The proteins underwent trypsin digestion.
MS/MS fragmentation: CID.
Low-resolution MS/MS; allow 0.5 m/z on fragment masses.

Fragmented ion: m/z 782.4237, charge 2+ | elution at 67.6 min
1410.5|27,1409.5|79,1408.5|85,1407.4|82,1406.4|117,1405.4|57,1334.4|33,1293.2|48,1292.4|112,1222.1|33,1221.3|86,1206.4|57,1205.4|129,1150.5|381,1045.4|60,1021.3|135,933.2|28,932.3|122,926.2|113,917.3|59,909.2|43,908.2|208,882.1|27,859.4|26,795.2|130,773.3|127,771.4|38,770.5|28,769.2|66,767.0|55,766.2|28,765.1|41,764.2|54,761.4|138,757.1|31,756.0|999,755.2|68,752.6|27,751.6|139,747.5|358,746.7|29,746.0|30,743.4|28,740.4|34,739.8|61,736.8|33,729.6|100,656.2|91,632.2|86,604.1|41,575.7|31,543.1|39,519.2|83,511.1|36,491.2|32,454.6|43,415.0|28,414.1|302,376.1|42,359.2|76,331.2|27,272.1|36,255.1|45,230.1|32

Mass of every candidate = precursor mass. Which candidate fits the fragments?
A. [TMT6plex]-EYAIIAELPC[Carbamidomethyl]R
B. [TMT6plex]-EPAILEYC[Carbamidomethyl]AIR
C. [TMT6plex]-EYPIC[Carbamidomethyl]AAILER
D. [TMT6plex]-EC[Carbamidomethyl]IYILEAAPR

Best fit: D
Matched b and y ions per candidate: 2 for A, 5 for B, 2 for C and 17 for D.

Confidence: almost certain, 99%
Annotated peaks: 414.1: y(4), 415.0: y(4)+i, 491.2: a(2), 519.2: b(2), 543.1: y(5), 604.1: a(3), 632.2: b(3), 656.2: y(6), 769.2: y(7), 773.3: precursor-H2O²⁺, 795.2: b(4), 908.2: b(5), 909.2: b(5)+i, 932.3: y(8), 933.2: y(8)+i, 1021.3: b(6), 1045.4: y(9), 1150.5: b(7), 1205.4: y(10), 1206.4: y(10)+i, 1221.3: b(8), 1222.1: b(8)+i, 1292.4: b(9), 1293.2: b(9)+i